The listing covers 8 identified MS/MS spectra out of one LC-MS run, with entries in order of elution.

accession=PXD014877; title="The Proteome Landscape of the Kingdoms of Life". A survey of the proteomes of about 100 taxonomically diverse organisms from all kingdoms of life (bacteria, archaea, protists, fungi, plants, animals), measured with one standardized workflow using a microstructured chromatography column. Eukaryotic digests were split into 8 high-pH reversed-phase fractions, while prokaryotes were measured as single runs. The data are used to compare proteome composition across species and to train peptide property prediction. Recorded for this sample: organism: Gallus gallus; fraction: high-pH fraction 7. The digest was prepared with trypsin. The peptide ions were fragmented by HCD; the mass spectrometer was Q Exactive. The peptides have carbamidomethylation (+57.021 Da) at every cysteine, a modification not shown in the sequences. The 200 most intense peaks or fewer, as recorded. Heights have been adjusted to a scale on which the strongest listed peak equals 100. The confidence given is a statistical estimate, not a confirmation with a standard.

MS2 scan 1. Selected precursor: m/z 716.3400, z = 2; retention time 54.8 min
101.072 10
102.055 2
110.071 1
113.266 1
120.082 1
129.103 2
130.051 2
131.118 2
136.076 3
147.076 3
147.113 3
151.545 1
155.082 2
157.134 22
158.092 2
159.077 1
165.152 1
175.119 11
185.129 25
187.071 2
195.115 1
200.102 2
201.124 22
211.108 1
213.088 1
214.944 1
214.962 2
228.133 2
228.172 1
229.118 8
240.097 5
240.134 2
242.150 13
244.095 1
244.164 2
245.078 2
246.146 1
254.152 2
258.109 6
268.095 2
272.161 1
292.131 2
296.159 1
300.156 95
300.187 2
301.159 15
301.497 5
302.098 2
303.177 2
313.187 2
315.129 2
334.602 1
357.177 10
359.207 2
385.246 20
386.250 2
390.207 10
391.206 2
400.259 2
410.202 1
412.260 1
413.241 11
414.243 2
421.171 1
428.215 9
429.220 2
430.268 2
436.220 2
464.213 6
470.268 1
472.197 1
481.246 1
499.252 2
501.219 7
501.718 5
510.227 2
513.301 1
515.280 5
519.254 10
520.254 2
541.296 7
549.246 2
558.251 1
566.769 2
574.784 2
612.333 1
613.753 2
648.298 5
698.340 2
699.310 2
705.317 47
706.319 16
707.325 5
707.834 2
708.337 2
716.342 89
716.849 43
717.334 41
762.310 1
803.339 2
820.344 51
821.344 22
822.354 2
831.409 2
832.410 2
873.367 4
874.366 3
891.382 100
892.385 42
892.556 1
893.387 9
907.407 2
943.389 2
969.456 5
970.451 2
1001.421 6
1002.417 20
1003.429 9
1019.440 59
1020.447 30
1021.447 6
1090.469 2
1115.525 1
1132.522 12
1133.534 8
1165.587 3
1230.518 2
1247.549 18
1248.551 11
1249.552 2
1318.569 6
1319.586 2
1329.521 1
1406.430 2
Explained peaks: 175.119 y1 +R; 303.177 y2 +Q; 390.207 y3 +S; 519.254 y4 +E; 648.298 y5 +E; 705.317 y6 +G; 820.344 y7 +D; 891.382 y8 +A; 1019.440 y9 +Q; 510.227 y9^2; 1132.522 y10 +L; 566.769 y10^2; 1247.549 y11 +D; 185.129 b2 +LA; 300.156 b3 +D; 413.241 b4 +L; 541.296 b5 +Q; 612.333 b6 +A; 158.092 y1-NH3; 873.367 y8-H2O; 1001.421 y9-H2O; 1002.417 y9-NH3; 501.219 y9-H2O^2; 558.251 y10-NH3^2; 1230.518 y11-NH3; 157.134 a2; 272.161 a3; 385.246 a4; 513.301 a5; 716.342 prec^2; 159.077 int AD-CO; 187.071 int AD; 200.102 int QA; 201.124 int DL-CO; 229.118 int DL; 242.150 int LQ; 244.095 int ADG; 302.098 int DGE; 313.187 int LQA; 315.129 int QAD; 357.177 int DLQ; 428.215 int ADLQ; 101.072 imm. Q; 102.055 imm. E; 301.159 b3 iso1; 386.250 a4 iso1; 414.243 b4 iso1; 429.220 int ADLQ iso1; 501.718 y9-H2O^2 iso1; 520.254 y4 iso1; 706.319 y6 iso1; 707.325 y6 iso2; 716.849 prec^2 iso1; 821.344 y7 iso1; 822.354 y7 iso2; 874.366 y8-H2O iso1; 892.385 y8 iso1; 893.387 y8 iso2; 1003.429 y9-NH3 iso1; 1020.447 y9 iso1; 1021.447 y9 iso2; 1133.534 y10 iso1; 1248.551 y11 iso1; 1249.552 y11 iso2
Plausible peptides:
#1 LADLQADGEESQR	secure

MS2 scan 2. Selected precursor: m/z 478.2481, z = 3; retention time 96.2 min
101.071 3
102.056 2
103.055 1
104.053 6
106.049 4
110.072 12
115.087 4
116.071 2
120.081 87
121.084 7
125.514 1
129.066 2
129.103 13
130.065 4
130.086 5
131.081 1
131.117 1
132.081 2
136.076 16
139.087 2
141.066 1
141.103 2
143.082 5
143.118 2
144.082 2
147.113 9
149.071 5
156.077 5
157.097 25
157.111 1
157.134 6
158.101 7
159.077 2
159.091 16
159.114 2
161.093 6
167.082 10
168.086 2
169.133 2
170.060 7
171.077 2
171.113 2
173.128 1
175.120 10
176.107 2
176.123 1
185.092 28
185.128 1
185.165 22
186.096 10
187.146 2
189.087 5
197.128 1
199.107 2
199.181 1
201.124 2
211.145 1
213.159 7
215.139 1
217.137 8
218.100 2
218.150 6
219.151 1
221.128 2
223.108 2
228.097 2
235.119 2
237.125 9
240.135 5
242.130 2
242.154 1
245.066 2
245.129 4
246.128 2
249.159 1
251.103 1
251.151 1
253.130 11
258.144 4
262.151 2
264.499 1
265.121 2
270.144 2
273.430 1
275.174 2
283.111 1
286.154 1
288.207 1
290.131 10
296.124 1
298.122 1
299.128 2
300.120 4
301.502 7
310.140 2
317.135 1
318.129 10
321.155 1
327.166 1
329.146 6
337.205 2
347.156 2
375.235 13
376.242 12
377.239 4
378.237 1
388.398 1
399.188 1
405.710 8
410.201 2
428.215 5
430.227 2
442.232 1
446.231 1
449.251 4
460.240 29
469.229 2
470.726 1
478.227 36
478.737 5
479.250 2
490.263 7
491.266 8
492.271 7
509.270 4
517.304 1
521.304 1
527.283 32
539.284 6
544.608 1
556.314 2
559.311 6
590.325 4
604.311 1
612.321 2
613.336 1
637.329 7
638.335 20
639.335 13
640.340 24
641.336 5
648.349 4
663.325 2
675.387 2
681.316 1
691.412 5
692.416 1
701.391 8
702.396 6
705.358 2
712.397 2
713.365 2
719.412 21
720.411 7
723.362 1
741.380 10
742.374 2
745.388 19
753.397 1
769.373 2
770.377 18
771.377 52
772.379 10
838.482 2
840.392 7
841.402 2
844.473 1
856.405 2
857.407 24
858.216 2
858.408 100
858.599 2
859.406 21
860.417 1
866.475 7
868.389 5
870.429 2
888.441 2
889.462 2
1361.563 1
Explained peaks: 147.113 y1 +K; 275.174 y2 +Q; 539.284 y4 +YT; 270.144 y4^2; 640.340 y5 +T; 741.380 y6 +T; 888.441 y7 +F; 189.087 b2 +TS; 347.156 b4 +AS; 446.231 b5 +V; 129.103 y1-H2O; 130.086 y1-NH3; 258.144 y2-NH3; 723.362 y6-H2O; 870.429 y7-H2O; 171.077 b2-H2O; 329.146 b4-H2O; 428.215 b5-H2O; 527.283 b6-H2O; 161.093 a2; 101.071 imm. Q; 120.081 imm. F; 136.076 imm. Y; 121.084 imm. F iso1
Plausible peptides:
#1 TSASVVFTTYTQK	secure

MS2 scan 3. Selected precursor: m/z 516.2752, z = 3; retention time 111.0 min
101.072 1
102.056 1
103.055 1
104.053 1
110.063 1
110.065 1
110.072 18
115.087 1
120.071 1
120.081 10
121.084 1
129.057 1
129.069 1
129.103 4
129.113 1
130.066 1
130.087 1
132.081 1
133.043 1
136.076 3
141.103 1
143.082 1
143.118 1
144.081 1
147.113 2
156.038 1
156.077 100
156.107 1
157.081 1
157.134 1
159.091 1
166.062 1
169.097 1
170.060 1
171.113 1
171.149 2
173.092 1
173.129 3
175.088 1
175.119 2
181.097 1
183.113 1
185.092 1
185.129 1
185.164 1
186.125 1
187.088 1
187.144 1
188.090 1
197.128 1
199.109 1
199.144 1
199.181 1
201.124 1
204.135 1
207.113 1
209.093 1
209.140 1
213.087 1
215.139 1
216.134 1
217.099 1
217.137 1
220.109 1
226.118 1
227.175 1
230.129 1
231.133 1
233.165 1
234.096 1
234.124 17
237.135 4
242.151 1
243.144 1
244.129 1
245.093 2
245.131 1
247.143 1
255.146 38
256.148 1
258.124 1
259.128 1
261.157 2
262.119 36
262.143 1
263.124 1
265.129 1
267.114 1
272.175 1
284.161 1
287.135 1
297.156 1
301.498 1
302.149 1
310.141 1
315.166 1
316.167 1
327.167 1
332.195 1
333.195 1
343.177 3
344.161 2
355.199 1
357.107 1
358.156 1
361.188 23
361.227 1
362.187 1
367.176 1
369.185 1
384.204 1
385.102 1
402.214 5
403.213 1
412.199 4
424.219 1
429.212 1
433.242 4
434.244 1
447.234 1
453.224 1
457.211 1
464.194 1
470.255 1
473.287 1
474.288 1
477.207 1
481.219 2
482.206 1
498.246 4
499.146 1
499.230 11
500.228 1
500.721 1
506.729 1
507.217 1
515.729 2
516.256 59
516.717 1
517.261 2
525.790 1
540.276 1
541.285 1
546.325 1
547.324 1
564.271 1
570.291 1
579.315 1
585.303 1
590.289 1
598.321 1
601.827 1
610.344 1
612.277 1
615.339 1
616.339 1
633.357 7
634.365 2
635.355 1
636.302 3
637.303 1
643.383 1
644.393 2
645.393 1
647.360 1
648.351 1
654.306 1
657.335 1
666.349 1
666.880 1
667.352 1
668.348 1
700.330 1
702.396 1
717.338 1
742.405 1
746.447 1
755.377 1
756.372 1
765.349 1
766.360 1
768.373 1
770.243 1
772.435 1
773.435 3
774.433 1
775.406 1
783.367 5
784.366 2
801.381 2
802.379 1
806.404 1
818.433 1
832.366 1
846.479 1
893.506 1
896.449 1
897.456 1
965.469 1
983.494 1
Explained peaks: 147.113 y1 +K; 261.157 y2 +N; 332.195 y3 +A; 433.242 y4 +T; 546.325 y5 +I; 633.357 y6 +S; 746.447 y7 +L; 893.506 y8 +F; 601.827 y11^2 +PPD; 173.092 b3^2 +ESK; 654.306 b6 +PPD; 801.381 b7 +F; 129.103 y1-H2O; 130.087 y1-NH3; 243.144 y2-H2O; 244.129 y2-NH3; 315.166 y3-NH3; 615.339 y6-H2O; 616.339 y6-NH3; 327.167 b3-H2O; 424.219 b4-H2O; 636.302 b6-H2O; 783.367 b7-H2O; 896.449 b8-H2O; 983.494 b9-H2O; 102.056 a1; 120.081 imm. F; 121.084 imm. F iso1; 245.131 y2-NH3 iso1; 434.244 y4 iso1; 547.324 y5 iso1; 634.365 y6 iso1; 637.303 b6-H2O iso1; 784.366 b7-H2O iso1; 802.379 b7 iso1; 897.456 b8-H2O iso1
Plausible peptides:
#1 ESKPPDFLSITANK	probable

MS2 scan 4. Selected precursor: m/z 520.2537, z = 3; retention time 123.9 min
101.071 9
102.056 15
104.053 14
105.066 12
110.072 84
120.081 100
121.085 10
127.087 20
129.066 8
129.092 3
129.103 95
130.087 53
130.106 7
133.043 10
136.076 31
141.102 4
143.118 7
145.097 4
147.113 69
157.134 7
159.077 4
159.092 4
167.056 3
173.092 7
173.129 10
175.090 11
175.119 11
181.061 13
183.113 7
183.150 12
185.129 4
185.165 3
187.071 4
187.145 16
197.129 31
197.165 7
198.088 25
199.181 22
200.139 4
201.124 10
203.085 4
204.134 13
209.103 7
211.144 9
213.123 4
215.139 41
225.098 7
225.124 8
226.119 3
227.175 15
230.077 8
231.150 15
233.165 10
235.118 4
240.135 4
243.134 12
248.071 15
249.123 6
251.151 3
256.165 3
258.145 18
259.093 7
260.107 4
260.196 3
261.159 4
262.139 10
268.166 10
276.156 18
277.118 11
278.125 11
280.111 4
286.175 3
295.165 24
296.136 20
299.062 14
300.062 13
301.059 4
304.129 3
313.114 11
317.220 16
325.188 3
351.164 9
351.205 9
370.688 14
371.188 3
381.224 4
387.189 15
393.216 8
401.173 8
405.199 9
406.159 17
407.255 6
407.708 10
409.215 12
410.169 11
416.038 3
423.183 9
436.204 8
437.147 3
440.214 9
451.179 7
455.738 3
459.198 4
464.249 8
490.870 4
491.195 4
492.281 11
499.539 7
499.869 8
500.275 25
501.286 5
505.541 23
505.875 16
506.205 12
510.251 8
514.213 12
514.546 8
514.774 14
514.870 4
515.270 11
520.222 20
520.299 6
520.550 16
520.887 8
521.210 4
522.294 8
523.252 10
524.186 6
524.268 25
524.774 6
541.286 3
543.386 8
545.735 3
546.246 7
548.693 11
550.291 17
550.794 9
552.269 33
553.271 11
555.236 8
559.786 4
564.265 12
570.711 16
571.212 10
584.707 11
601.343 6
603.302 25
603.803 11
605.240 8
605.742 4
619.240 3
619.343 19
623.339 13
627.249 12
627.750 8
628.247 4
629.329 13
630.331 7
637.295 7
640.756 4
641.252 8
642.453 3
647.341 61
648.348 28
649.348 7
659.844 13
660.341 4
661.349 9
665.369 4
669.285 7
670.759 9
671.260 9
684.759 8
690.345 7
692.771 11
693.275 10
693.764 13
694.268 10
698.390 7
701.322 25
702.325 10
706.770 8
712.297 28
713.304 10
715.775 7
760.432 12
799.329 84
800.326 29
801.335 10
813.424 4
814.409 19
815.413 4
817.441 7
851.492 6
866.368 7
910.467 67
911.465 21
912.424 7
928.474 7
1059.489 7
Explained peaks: 147.113 y1 +K; 276.156 y2 +E; 405.199 y3 +E; 552.269 y4 +F; 712.297 y5 +C; 799.329 y6 +S; 912.424 y7 +L; 1059.489 y8 +F; 500.275 b4; 647.341 b5 +F; 760.432 b6 +L; 129.103 y1-H2O; 130.087 y1-NH3; 258.145 y2-H2O; 387.189 y3-H2O; 629.329 b5-H2O; 619.343 a5; 406.159 int EEF; 437.147 int CFE; 524.186 int SCFE; 102.056 imm. E; 120.081 imm. F; 133.043 imm. C(cam); 121.085 imm. F iso1; 130.106 y1-H2O iso1; 553.271 y4 iso1; 630.331 b5-H2O iso1; 648.348 b5 iso1; 649.348 b5 iso2; 713.304 y5 iso1; 800.326 y6 iso1; 801.335 y6 iso2
Plausible peptides:
#1 KIEEFLSCFEEK	secure

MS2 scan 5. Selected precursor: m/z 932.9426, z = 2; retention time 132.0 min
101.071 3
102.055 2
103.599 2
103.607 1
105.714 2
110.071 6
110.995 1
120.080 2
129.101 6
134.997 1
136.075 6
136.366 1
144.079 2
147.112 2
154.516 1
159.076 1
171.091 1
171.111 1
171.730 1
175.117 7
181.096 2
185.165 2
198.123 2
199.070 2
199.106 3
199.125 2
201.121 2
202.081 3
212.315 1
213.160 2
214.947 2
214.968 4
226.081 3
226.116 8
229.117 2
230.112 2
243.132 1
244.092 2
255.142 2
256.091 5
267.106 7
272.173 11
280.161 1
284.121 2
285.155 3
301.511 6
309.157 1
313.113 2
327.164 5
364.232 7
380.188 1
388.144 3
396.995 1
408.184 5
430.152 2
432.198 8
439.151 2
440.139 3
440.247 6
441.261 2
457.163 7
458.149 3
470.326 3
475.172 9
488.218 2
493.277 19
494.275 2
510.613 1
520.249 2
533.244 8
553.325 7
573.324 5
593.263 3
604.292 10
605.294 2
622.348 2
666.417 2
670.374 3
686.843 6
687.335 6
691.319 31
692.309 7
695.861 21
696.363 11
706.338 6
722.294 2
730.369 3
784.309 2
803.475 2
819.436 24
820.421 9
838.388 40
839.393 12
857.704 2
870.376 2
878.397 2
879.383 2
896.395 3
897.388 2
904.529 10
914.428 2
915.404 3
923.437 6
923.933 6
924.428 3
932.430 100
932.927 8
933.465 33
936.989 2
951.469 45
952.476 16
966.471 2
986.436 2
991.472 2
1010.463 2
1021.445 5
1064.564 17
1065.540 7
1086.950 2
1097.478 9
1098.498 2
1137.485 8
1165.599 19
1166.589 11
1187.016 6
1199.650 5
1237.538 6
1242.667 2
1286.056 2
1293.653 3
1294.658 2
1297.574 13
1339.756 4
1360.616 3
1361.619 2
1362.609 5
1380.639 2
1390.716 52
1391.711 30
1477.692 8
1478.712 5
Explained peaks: 175.117 y1 +R; 272.173 y2 +P; 432.198 y3 +C; 533.244 y4 +T; 604.292 y5 +A; 691.319 y6 +S; 838.388 y7 +F; 951.469 y8 +L; 1064.564 y9 +L; 1165.599 y10 +T; 1293.653 y11 +Q; 1390.716 y12 +P; 695.861 y12^2; 388.144 b4; 475.172 b5 +S; 914.428 b9; 255.142 y2-NH3; 686.843 y12-H2O^2; 687.335 y12-NH3^2; 730.369 y13-H2O^2; 256.091 b3-H2O; 457.163 b5-H2O; 458.149 b5-NH3; 784.309 b8-NH3; 896.395 b9-H2O; 1010.463 b10-NH3; 159.076 int SA; 198.123 int PQ-CO; 202.081 int NS; 226.081 int EN-H2O; 226.116 int PQ; 230.112 int QT; 244.092 int EN; 309.157 int PQT-H2O; 327.164 int PQT; 440.247 int PQTL; 101.071 imm. Q; 102.055 imm. E; 120.080 imm. F; 605.294 y5 iso1; 696.363 y12^2 iso1; 839.393 y7 iso1; 952.476 y8 iso1; 1294.658 y11 iso1; 1391.711 y12 iso1
Plausible peptides:
#1 GSENSPQTLLFSATCPR	secure

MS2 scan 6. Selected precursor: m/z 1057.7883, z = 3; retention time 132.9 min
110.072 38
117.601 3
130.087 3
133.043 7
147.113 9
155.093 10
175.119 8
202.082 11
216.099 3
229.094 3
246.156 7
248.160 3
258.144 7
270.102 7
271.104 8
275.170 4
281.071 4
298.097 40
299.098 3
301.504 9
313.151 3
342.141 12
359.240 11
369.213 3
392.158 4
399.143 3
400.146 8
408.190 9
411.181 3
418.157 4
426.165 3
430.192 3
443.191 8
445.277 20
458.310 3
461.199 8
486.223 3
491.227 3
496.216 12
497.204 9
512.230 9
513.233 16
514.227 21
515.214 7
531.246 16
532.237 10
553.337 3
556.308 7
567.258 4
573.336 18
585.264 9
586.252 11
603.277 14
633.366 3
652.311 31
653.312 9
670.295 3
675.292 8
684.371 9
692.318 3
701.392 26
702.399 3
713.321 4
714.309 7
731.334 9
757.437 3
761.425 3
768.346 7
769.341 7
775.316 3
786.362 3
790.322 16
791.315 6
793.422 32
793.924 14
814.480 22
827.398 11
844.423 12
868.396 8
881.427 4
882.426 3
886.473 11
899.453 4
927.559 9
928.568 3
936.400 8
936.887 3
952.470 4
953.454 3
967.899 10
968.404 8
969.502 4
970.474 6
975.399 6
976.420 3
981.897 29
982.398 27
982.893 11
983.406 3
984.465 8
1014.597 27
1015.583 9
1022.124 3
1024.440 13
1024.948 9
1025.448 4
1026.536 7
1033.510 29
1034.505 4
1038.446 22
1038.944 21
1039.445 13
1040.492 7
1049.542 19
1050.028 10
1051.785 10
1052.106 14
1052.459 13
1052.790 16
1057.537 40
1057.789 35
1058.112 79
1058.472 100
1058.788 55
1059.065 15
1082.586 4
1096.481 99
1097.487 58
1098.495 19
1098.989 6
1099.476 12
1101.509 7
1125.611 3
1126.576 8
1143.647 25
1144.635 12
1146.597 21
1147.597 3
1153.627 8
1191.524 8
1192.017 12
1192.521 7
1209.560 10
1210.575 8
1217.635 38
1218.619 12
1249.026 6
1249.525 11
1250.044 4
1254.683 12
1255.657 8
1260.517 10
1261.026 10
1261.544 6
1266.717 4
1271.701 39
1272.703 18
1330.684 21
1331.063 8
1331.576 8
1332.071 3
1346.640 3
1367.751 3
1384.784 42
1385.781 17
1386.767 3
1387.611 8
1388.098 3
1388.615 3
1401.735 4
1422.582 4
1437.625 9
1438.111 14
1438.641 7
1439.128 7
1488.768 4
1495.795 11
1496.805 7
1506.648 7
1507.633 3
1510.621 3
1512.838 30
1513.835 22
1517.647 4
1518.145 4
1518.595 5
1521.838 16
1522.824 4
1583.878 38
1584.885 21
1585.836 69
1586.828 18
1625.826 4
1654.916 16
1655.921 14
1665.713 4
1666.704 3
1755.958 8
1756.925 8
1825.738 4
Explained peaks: 147.113 y1 +K; 248.160 y2 +T; 408.190 y3 +C; 652.311 y5 +PF; 868.396 y7 +SE; 1096.481 y9 +PM; 1209.560 y10 +I; 1346.640 y11 +H; 1506.648 y12 +C; 1191.524 y21^2; 1249.026 y22^2 +D; 1437.625 y25^2 +TLY; 1517.647 y26^2 +C; 298.097 b2 +HC; 399.143 b3 +T; 512.230 b4 +L; 675.292 b5 +Y; 790.322 b6 +D; 975.399 b8 +GQ; 1422.582 b12; 1665.713 b15 +SGV; 1825.738 b16 +C; 981.897 b17^2 +H; 1038.446 b18^2 +I; 1260.517 b22^2; 130.087 y1-NH3; 775.316 b14-NH3^2; 270.102 a2; 1051.785 prec-H2O^3; 1052.106 prec-NH3^3; 1057.789 prec^3; 258.144 int LSG; 411.181 int CHI; 110.072 imm. H; 133.043 imm. C(cam); 299.098 b2 iso1; 653.312 y5 iso1; 982.398 b17^2 iso1; 982.893 b17^2 iso2; 1038.944 b18^2 iso1; 1039.445 b18^2 iso2; 1097.487 y9 iso1; 1098.495 y9 iso2; 1192.017 y21^2 iso1; 1192.521 y21^2 iso2; 1249.525 y22^2 iso1; 1261.026 b22^2 iso1; 1518.145 y26^2 iso1; 1666.704 b15 iso1
Plausible peptides:
#1 HCTLYDGQSCSLSGVCHIPMSEPFCTK	probable
Apparently also in the isolation window: NSSATAAQLQESLLQQGLQK [z=2] - 202.082 b2; 275.170 y2; 445.277 y4; 461.199 b5; 532.237 b6; 573.336 y5; 603.277 b7; 701.392 y6; 731.334 b8; 814.480 y7; 927.559 y8; 1014.597 y9; 1271.701 y11; 1384.784 y12; 1512.838 y13; 1583.878 y14; 1654.916 y15; 1755.958 y16

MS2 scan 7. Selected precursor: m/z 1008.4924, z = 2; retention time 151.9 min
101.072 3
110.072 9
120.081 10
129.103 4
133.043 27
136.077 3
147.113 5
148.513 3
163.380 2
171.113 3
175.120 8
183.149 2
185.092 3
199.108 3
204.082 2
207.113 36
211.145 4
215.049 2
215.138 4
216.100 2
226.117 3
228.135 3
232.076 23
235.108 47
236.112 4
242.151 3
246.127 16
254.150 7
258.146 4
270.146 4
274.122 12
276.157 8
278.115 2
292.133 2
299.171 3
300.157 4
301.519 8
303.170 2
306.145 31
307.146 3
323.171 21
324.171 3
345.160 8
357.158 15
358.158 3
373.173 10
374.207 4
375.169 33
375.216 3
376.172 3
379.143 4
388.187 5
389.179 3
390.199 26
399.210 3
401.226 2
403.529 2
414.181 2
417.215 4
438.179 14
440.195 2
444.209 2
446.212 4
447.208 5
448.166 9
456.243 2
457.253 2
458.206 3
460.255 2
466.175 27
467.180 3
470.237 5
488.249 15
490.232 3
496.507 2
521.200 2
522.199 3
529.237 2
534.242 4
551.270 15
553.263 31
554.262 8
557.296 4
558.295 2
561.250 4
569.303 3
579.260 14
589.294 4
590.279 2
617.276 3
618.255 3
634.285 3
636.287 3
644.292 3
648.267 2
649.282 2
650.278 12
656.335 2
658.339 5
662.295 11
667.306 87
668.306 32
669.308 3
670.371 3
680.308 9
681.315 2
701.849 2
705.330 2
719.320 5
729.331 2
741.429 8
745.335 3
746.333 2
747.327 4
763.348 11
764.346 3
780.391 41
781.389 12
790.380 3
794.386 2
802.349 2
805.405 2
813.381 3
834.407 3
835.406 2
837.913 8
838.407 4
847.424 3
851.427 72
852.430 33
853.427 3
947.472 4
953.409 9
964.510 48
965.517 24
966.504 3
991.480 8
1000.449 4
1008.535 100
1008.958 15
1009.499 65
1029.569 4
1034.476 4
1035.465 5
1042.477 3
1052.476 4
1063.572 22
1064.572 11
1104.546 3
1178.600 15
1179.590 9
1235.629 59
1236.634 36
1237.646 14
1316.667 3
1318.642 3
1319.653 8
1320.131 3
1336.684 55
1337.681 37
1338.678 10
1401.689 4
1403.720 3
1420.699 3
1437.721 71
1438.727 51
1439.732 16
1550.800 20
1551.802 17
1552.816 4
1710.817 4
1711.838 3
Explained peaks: 147.113 y1 +K; 276.157 y2 +E; 390.199 y3 +N; 553.263 y4 +Y; 667.306 y5 +N; 780.391 y6 +I; 851.427 y7 +A; 964.510 y8 +I; 1063.572 y9 +V; 1178.600 y10 +D; 1235.629 y11 +G; 1336.684 y12 +T; 1437.721 y13 +T; 1550.800 y14 +L; 235.108 b2 +SF; 306.145 b3 +A; 466.175 b4 +C; 579.260 b5 +L; 680.308 b6 +T; 953.409 b9 +TGD; 1052.476 b10 +V; 129.103 y1-H2O; 258.146 y2-H2O; 373.173 y3-NH3; 650.278 y5-NH3; 834.407 y7-NH3; 1319.653 y12-NH3; 1420.699 y13-NH3; 448.166 b4-H2O; 561.250 b5-H2O; 662.295 b6-H2O; 763.348 b7-H2O; 207.113 a2; 438.179 a4; 204.082 int AC-CO; 215.138 int LT; 228.135 int IN; 232.076 int AC; 246.127 int CL-CO; 274.122 int CL; 278.115 int NY; 299.171 int AIN; 345.160 int ACL; 357.158 int CLT-H2O; 375.169 int CLT; 379.143 int FAC; 521.200 int NYNE; 120.081 imm. F; 133.043 imm. C(cam); 136.077 imm. Y; 236.112 b2 iso1; 307.146 b3 iso1; 376.172 int CLT iso1; 467.180 b4 iso1; 554.262 y4 iso1; 668.306 y5 iso1; 669.308 y5 iso2; 681.315 b6 iso1; 764.346 b7-H2O iso1; 781.389 y6 iso1; 835.406 y7-NH3 iso1; 852.430 y7 iso1; 853.427 y7 iso2; 965.517 y8 iso1; 1064.572 y9 iso1; 1236.634 y11 iso1; 1237.646 y11 iso2; 1337.681 y12 iso1; 1338.678 y12 iso2; 1438.727 y13 iso1; 1439.732 y13 iso2; 1551.802 y14 iso1; 1552.816 y14 iso2
Plausible peptides:
#1 SFACLTTGDVIAINYNEK	secure

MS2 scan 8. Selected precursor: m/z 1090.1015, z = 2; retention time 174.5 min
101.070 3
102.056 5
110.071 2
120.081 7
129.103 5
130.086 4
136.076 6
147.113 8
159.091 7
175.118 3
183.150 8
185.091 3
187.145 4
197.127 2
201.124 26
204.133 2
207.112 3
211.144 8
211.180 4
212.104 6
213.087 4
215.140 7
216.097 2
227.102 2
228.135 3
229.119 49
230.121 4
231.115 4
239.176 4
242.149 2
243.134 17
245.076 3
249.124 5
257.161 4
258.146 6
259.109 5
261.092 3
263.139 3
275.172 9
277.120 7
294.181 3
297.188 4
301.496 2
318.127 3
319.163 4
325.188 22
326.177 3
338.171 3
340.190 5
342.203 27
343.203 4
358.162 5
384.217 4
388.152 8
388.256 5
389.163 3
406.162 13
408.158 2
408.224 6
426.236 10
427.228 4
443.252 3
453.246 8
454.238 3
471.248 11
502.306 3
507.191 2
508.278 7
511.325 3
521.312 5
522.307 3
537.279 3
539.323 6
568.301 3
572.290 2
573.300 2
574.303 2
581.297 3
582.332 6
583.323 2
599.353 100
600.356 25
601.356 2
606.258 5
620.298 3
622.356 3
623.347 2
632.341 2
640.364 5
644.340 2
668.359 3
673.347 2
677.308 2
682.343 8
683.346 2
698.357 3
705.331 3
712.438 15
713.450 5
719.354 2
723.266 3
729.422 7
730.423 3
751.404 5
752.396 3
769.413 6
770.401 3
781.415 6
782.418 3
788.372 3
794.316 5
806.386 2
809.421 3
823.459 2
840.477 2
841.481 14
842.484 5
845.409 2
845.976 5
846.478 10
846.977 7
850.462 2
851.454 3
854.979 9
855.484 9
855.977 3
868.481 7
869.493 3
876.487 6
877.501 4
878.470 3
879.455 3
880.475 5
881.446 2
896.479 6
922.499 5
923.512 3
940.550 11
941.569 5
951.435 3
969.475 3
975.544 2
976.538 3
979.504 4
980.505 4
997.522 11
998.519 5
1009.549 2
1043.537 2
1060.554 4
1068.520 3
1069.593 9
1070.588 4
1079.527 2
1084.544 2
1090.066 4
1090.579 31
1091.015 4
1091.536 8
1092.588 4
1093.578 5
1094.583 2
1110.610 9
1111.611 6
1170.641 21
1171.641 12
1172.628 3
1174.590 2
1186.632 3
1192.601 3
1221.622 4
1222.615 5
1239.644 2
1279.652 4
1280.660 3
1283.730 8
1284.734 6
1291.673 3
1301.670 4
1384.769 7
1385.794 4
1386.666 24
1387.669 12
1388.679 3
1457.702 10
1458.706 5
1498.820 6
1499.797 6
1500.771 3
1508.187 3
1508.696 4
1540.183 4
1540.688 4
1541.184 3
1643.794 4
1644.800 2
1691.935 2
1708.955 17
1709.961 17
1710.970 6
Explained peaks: 147.113 y1 +K; 275.172 y2 +Q; 388.256 y3 +I; 599.353 y5 +PN; 712.438 y6 +I; 841.481 y7 +E; 940.550 y8 +V; 1069.593 y9 +E; 1170.641 y10 +T; 1283.730 y11 +L; 1384.769 y12 +T; 1498.820 y13 +N; 1708.955 y15 +PL; 854.979 y15^2; 229.119 b2 +DI; 342.203 b3 +L; 471.248 b4 +E; 568.301 b5 +P; 896.479 b8 +LNT; 1110.610 b10 +LT; 1239.644 b11 +E; 129.103 y1-H2O; 130.086 y1-NH3; 257.161 y2-H2O; 258.146 y2-NH3; 582.332 y5-NH3; 1691.935 y15-NH3; 845.976 y15-H2O^2; 878.470 b8-H2O; 879.455 b8-NH3; 1092.588 b10-H2O; 1093.578 b10-NH3; 1222.615 b11-NH3; 201.124 a2; 443.252 a4; 868.481 a8; 183.150 int PL-CO; 187.145 int TL-CO; 197.127 int TL-H2O; 211.144 int PL; 212.104 int PN; 215.140 int TL; 216.097 int NT; 227.102 int EP; 228.135 int LN; 242.149 int IQ; 243.134 int LE; 325.188 int PLN; 340.190 int LEP; 358.162 int EVE; 426.236 int PLNT; 453.246 int PNIQ; 539.323 int PLNTL; 101.070 imm. Q; 102.056 imm. E; 230.121 b2 iso1; 600.356 y5 iso1; 601.356 y5 iso2; 842.484 y7 iso1; 855.484 y15^2 iso1; 1070.588 y9 iso1; 1094.583 b10-NH3 iso1; 1111.611 b10 iso1; 1171.641 y10 iso1; 1284.734 y11 iso1; 1709.961 y15 iso1; 1710.970 y15 iso2
Plausible peptides:
#1 DILEPLNTLTEVEIPNIQK	secure
Apparently also in the isolation window: EFEMWAPDMYVVTYVGDK [z=2] - 277.120 b2; 319.163 y3; 406.162 b3; 581.297 y5; 682.343 y6; 781.415 y7; 794.316 b6; 880.475 y8; 1174.590 y10; 1386.666 y12; 1457.702 y13; 1643.794 y14